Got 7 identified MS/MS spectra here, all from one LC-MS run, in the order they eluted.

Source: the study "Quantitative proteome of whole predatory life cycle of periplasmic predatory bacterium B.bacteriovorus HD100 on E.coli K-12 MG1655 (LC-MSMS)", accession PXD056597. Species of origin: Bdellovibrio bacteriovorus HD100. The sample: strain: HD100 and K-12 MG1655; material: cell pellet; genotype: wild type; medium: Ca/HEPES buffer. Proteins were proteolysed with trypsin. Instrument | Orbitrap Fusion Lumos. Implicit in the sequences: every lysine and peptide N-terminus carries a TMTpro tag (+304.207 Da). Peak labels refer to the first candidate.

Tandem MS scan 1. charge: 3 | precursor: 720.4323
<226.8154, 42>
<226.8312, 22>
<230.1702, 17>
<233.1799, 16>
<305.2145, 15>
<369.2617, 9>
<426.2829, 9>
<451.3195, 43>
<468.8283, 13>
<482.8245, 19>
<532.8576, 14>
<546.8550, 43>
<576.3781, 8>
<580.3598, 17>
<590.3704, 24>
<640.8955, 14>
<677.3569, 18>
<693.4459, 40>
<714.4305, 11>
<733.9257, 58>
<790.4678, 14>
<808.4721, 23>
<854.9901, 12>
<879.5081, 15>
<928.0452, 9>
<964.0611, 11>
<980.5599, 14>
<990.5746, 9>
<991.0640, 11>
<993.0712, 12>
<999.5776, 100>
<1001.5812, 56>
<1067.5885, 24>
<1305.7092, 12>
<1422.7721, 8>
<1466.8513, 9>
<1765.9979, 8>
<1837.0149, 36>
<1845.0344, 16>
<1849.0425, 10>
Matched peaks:
451.3195,y1
580.3598,y2
693.4459,y3
808.4721,y4
879.5081,y5
980.5599,y6
1067.5885,y7
1422.7721,y10
369.2617,b1 2+
426.2829,b2 2+
482.8245,b3 2+
546.8550,b4 2+
590.3704,b5 2+
640.8955,b6 2+
1466.8513,b8
733.9257,b8 2+
790.4678,b9 2+
854.9901,b10 2+
714.4305,precursor-H2O 3+
305.2145,cleaved tag
Top hit: KNLQSTADLEK (99%)
Modifications: only the fixed ones
From protein: Putative disulphide-isomerase (Bd1341, Q6MNB8)

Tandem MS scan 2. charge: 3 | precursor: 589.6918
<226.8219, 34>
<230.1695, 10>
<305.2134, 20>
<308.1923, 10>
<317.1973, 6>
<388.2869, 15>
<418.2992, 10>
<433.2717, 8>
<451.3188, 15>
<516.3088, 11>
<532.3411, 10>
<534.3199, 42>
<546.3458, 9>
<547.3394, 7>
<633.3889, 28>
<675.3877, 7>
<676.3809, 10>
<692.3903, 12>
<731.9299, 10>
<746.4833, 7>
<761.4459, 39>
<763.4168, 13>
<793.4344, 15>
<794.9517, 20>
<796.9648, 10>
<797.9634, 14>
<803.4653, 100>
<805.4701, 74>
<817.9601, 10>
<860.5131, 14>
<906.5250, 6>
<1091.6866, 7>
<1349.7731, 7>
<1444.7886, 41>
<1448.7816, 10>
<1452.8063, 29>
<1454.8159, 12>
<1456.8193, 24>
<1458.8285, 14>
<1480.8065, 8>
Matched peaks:
1091.6866,y7
546.3458,y7 2+
1349.7731,y9
675.3877,y9 2+
418.2992,b1
547.3394,b2
676.3809,b3
763.4168,b4
796.9648,b9 2+
746.4833,y4-NH3
305.2134,cleaved tag
Top hit: LEESLQGVKR (90%)
Modifications: only the fixed ones
From protein: Uncharacterized protein (Bd1883, Q6MLX0)

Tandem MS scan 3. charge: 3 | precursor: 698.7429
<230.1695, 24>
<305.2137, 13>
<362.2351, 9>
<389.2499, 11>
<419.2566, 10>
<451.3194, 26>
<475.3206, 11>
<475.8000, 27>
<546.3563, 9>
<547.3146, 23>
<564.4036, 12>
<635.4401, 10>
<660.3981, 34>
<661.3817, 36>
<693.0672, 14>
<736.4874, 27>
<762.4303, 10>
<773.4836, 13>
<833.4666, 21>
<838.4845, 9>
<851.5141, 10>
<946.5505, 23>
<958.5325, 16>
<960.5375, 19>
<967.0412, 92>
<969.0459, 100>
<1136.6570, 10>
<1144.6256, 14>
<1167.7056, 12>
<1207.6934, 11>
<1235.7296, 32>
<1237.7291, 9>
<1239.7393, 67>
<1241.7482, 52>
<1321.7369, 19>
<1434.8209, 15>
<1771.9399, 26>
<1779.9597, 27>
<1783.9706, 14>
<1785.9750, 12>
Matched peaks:
389.2499,y3
475.8000,y5 2+
1136.6570,y7
1207.6934,y8
1321.7369,y9
1434.8209,y10
838.4845,y13 2+
419.2566,b1
547.3146,b3
660.3981,b4
773.4836,b5
1144.6256,b9
693.0672,precursor-NH3 3+
305.2137,cleaved tag
Top hit: NGALLNAADKETLR (99%)
Modifications: only the fixed ones
From protein: Peptidyl-dipeptidase (dcp, Q6MII6)
Further peaks fit a co-eluting peptide: GLADTALK (2+, m/z 698.94): y1 451.3194, b2 475.3206, b3 546.3563, y2 564.4036, y3 635.4401, b4 661.3817, y4 736.4874, b5 762.4303, b6 833.4666, y5 851.5141, b7 946.5505

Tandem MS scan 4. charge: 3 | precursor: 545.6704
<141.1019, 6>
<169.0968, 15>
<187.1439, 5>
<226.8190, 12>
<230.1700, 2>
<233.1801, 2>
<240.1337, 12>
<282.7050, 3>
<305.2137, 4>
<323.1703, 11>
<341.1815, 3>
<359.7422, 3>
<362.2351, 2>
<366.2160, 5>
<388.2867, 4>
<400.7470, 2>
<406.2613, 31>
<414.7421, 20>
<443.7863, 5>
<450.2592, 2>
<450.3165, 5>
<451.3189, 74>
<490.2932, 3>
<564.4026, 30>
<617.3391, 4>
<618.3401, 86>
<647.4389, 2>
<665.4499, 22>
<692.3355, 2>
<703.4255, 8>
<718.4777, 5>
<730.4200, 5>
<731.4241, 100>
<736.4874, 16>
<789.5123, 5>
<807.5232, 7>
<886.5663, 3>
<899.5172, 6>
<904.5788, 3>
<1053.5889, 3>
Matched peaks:
451.3189,y1
564.4026,y2
282.7050,y2 2+
665.4499,y3
736.4874,y4
807.5232,y5
904.5788,y6
406.2613,b1
618.3401,b3
731.4241,b4
899.5172,b6
647.4389,y3-H2O
718.4777,y4-H2O
359.7422,y4-H2O 2+
789.5123,y5-H2O
886.5663,y6-H2O
443.7863,y6-H2O 2+
1053.5889,b8-H2O
703.4255,a4
141.1019,int. PA-CO
169.0968,int. PA
240.1337,int. PAA
341.1815,int. PAAT
305.2137,cleaved tag
Top hit: TPDLPAATLK (99%)
Modifications: only the fixed ones
From protein: Outer membrane lipoprotein Blc (blc, Q6MH35)

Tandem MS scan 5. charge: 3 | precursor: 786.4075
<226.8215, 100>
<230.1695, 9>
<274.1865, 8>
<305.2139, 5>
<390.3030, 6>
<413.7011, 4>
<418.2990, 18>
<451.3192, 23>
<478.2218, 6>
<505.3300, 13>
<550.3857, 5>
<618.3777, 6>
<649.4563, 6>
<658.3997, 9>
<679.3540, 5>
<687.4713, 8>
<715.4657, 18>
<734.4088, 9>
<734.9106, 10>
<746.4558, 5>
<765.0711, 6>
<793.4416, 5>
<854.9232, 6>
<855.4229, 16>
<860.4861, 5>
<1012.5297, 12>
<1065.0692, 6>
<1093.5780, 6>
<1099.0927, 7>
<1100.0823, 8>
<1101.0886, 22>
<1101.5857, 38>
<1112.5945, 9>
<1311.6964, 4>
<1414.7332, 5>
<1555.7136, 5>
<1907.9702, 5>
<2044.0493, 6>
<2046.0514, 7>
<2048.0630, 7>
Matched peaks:
451.3192,y1
746.4558,y4
860.4861,y5
679.3540,b4
765.0711,precursor-CH4SO 3+
305.2139,cleaved tag
Top hit: SSEAM(+15.99)ELLNAMNTGHK (90%)
Modifications: oxidation on M5
From protein: Pilus assembly protein (B9G79_14540, A0A1Z3NB73)

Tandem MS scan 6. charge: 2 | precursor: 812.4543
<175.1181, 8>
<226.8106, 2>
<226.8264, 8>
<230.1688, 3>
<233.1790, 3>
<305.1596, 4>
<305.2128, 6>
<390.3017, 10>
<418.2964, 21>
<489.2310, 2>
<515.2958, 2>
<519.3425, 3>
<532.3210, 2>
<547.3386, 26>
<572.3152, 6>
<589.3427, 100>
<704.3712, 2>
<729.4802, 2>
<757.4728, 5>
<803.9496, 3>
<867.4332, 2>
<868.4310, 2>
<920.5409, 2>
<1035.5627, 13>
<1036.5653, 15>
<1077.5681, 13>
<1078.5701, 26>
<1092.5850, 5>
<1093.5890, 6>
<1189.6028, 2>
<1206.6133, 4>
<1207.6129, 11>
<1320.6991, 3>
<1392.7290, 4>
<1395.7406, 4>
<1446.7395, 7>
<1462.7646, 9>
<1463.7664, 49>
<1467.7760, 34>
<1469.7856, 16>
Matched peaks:
175.1181,y1
532.3210,y4
589.3427,y5
704.3712,y6
867.4332,y7
1077.5681,y9
1206.6133,y10
418.2964,b1
547.3386,b2
757.4728,b4
920.5409,b5
1035.5627,b6
1092.5850,b7
305.1596,y2-NH3
515.2958,y4-NH3
572.3152,y5-NH3
390.3017,a1
519.3425,a2
729.4802,a4
489.2310,int. PLYD
305.2128,cleaved tag
1036.5653,b6 isotope
1093.5890,b7 isotope
Top hit: IEPLYDGPLFR (99%)
Modifications: only the fixed ones
From protein: Glutamate dehydrogenase (Bd0717, Q6MPX2)

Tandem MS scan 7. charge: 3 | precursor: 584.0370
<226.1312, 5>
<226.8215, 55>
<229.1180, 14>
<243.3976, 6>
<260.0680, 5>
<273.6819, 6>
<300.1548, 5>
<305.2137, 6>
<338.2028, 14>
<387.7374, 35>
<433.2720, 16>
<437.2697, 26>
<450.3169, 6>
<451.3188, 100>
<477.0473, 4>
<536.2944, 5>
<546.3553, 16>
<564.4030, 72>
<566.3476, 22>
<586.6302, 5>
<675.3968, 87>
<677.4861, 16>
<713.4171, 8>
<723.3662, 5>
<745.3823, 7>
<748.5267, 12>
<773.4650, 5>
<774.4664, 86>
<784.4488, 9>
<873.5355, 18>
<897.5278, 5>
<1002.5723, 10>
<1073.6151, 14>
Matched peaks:
451.3188,y1
564.4030,y2
677.4861,y3
748.5267,y4
433.2720,b1
546.3553,b2
675.3968,b3
774.4664,b4
873.5355,b5
1002.5723,b6
1073.6151,b7
229.1180,int. EV
300.1548,int. VEA
305.2137,cleaved tag
Top hit: QIEVVEALIK (99%)
Modifications: only the fixed ones
From protein: GTPase HflX (hflX, Q6MM17)